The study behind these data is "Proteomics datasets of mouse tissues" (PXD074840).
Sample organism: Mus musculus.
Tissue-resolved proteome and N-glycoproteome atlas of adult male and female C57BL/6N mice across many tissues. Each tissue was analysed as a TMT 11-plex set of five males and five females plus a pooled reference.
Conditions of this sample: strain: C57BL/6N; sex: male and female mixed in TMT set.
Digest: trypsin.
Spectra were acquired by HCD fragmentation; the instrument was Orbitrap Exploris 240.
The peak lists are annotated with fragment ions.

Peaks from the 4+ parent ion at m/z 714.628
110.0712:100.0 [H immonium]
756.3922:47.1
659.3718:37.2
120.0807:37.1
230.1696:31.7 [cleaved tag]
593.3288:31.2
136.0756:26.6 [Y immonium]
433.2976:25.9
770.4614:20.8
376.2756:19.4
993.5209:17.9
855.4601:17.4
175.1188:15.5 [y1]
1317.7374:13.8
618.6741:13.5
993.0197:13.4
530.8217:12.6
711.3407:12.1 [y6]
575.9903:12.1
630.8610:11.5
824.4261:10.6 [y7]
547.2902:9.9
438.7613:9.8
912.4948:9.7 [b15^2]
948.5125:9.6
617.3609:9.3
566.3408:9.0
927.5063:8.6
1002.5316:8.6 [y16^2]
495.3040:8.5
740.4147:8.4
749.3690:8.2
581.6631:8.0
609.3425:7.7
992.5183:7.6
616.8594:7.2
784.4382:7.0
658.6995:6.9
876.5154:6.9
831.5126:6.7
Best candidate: NRPGNALEK[TMT6plex]EVESIGAHLNAYSTR (60%)
Measured neutral mass: 2854.483 Da